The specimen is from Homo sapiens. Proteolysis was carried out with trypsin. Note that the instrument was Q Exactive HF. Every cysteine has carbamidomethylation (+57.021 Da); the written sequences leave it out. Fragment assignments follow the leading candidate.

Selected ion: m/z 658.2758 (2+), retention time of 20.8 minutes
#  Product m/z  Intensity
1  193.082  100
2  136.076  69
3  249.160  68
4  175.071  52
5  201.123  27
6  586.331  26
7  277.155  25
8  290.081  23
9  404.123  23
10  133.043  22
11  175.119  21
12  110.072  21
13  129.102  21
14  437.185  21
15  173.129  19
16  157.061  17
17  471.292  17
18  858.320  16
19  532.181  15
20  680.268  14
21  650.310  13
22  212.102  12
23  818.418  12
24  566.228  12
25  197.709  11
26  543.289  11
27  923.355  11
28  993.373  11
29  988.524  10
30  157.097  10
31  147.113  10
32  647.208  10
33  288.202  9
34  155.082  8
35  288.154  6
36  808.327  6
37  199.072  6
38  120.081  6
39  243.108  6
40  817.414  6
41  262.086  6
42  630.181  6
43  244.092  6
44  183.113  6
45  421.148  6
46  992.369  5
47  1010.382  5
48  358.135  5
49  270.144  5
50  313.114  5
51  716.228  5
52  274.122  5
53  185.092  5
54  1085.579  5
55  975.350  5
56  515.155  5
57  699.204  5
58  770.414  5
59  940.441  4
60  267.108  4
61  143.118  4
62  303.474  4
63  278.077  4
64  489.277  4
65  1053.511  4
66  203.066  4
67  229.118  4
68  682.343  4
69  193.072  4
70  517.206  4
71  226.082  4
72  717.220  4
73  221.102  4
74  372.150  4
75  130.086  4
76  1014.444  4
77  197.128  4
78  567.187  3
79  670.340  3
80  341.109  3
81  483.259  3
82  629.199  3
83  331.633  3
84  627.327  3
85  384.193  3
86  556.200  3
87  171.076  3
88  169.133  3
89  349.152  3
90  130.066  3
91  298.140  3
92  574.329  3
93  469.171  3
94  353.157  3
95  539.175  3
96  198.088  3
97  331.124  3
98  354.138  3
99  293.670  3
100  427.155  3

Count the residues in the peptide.
Its length is 11 residues.

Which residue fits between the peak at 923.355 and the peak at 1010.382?
Observed difference: 87.027. Matching residue: serine (S). Residue mass: 87.032.

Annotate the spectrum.
133.04 is immonium C(cam), 136.08 is immonium Y, 175.07 is y(2)-H2O, 193.08 is y(2), 249.16 is a(2), 277.16 is b(2), 288.15 is y(3)-H2O, 313.11 is QDS-H2O internal, 331.12 is QDS internal, 354.14 is ENQ-H2O internal, 358.14 is NQD internal, 372.15 is ENQ internal, 404.12 is CEN internal, 437.19 is b(3), 517.21 is ICEN internal, 532.18 is CENQ internal, 566.23 is b(4), 680.27 is b(5), 808.33 is b(6), 923.36 is b(7), 992.37 is b(8)-H2O, 1010.38 is b(8)

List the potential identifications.
1. YICENQDSISS (confidence 0.99)